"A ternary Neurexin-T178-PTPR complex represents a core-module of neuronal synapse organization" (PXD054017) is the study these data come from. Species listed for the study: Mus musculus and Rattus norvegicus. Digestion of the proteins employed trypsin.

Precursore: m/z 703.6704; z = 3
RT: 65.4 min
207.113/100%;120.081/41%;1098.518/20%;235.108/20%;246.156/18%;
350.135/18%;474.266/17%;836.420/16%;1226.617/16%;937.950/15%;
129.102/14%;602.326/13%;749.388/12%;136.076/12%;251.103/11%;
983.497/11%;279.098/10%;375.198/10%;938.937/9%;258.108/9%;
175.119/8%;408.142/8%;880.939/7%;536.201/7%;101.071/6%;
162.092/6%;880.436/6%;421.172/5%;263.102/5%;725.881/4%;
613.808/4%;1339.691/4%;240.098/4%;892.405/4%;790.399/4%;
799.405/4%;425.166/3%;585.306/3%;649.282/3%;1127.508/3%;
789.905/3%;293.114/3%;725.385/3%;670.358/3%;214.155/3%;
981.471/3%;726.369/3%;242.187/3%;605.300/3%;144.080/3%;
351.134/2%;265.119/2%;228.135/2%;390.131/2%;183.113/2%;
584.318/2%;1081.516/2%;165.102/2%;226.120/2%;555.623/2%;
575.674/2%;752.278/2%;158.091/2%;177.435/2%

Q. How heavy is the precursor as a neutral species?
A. Result 2107.989 Da; calc: (m/z − 1.00728) × 3.

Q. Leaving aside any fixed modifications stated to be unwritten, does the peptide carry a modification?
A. Nope.

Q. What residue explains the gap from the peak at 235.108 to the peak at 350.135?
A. The separation is 115.027, consistent with aspartate (D) at residue mass 115.027.

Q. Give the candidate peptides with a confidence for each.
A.
* SFDYEQIKDFSFQVEAR, probability 99%

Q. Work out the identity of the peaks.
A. 207.113 is a2, 120.081 is immonium F, 1098.518 is y9, 235.108 is b2, 246.156 is y2, 350.135 is b3, 474.266 is y4, 836.420 is y7, 1226.617 is y10, 937.950 is y15(2+), 602.326 is y5, 749.388 is y6, 136.076 is immonium Y, 251.103 is int(DY-CO), 983.497 is y8, 279.098 is int(DY), 375.198 is y3, 258.108 is int(EQ), 175.119 is y1, 408.142 is int(DYE), 880.939 is y14(2+) iso1, 536.201 is int(DYEQ), 101.071 is immonium Q, 880.436 is y14(2+), 421.172 is int(YEQ), 263.102 is int(FD), 725.881 is y12-H2O(2+) iso1, 613.808 is y10(2+), 1339.691 is y11, 240.098 is int(EQ-H2O), 790.399 is y13-NH3(2+), 585.306 is y5-NH3, 789.905 is y13-H2O(2+), 293.114 is int(YE), 725.385 is y12-H2O(2+), 670.358 is y11(2+), 242.187 is int(IK), 605.300 is y10-NH3(2+), 265.119 is int(YE-CO), 228.135 is int(QV), 390.131 is int(DYE-H2O), 584.318 is y5-H2O, 158.091 is y1-NH3

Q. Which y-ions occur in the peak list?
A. y1, y2, y3, y4, y5, y6, y7, y8, y9, y10, y11, y14 and y15.

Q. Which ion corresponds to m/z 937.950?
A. The peak at m/z 937.950 is assigned to y15(2+), which represents the last 15 residues (DYEQIKDFSFQVEAR), charge 2+.